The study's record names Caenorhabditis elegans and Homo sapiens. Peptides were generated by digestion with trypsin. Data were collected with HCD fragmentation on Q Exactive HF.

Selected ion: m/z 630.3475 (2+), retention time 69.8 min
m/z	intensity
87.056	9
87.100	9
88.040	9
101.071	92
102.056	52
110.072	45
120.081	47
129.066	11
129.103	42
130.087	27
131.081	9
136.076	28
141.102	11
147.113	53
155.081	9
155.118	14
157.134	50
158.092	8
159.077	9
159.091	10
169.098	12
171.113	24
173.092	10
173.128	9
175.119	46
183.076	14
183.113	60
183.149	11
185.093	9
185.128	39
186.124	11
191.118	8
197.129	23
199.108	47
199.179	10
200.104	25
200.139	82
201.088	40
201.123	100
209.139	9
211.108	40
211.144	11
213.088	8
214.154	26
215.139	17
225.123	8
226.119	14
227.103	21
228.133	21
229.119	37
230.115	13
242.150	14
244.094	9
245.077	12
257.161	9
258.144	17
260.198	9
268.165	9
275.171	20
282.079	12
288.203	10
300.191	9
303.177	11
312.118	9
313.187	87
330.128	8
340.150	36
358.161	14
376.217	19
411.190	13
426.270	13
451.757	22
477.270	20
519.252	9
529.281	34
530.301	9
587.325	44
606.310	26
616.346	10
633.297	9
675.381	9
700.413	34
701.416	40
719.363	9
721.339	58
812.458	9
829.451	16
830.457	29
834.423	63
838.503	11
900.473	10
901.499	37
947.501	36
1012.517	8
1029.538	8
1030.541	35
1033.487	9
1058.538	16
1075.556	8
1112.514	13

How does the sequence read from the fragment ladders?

Since the precursor at m/z 630.3475 has charge 2+, its neutral mass is 1258.680 Da.

y ions: C-terminus first, starting mass water plus a proton (19.018):
y1 147.113: +128.095 = K
y2 275.171: +128.058 = Q
y3 376.217: +101.046 = T
y4 477.270: +101.053 = T
y5 606.310: +129.040 = E
y6 721.339: +115.029 = D
y7 834.423: +113.084 = L/I
y8 947.501: +113.078 = L/I
y9 1075.556: +128.055 = Q
From the last y ion to the whole peptide (MH+): 184.13 = a mass that would fit A + L/I

Series: b; read from: N-terminus; start: a proton (1.007):
b2 185.128: +184.121 = a mass that would fit A + L/I
b3 313.187: +128.059 = Q
b4 426.270: +113.083 = L/I

These steps get as far as {184.121}QLLDETTQK, leaving the gaps open. Each L may be isoleucine.

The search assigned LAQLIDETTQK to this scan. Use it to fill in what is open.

Gap 184.121 -> LA (184.121)
Its calculated mass is 1258.677 Da, and the precursor gives 1258.680.

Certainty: 99%
Labelled peaks:
101.07 → Imm-Q
313.19 → b3
834.42 → y7
721.34 → y6
147.11 → y1
102.06 → Imm-E
157.13 → a2
129.10 → y1-18
185.13 → b2
947.50 → y8
529.28 → y9-18^2
130.09 → y1-17
606.31 → y5
477.27 → y4
275.17 → y2
376.22 → y3
258.14 → y2-17
1058.54 → y9-17
426.27 → b4
257.16 → y2-18
88.04 → Imm-D
1075.56 → y9
Likely co-fragmented peptide: EVEAELGNQLR (2+, m/z 629.33): y1 175.12, b2 229.12, y2 288.20, b3 358.16, y4 530.30, y5 587.33, y6 700.41, y7 829.45, y9 1029.54